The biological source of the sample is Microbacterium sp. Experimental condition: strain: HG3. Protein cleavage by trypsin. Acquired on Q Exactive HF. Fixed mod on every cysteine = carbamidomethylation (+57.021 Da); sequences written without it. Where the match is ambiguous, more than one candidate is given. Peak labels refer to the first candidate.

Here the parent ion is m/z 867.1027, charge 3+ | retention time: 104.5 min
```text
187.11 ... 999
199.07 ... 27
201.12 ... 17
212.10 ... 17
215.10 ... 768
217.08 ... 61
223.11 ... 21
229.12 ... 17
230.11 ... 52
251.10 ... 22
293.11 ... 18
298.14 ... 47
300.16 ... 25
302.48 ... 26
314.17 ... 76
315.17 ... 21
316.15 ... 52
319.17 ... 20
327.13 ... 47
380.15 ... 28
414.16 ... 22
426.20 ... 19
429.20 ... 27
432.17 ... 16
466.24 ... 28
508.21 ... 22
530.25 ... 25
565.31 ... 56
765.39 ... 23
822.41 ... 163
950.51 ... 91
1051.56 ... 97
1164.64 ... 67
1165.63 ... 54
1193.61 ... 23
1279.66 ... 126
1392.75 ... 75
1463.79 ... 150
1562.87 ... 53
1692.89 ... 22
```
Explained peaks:
- 319.17: y3 +GSR
- 466.24: y4 +F
- 565.31: y5 +V
- 765.39: y7 +AE
- 822.41: y8 +G
- 950.51: y9 +K
- 1051.56: y10 +T
- 1164.64: y11 +L
- 1279.66: y12 +D
- 1392.75: y13 +L
- 1463.79: y14 +A
- 1562.87: y15 +V
- 215.10: b2 +DV
- 314.17: b3 +V
- 429.20: b4 +D
- 530.25: b5 +T
- 187.11: a2
- 199.07: int(DT-H2O)
- 201.12: int(EV-CO)
- 212.10: int(TQ-H2O)
- 217.08: int(DT)
- 223.11: int(SY-CO)
- 229.12: int(EV)
- 230.11: int(TQ)
- 251.10: int(SY)
- 293.11: int(YE)
- 298.14: int(VDT-H2O)
- 300.16: int(EVA)
- 316.15: int(VDT)
- 380.15: int(SYE)
- 432.17: int(DTQS)
- 508.21: int(QSYE)
Potential peptides:
  DVVDTQSYEVALDLTKGAEVFGSR - 0.99
Modified residues: none
Bonds covered: 16 of 23
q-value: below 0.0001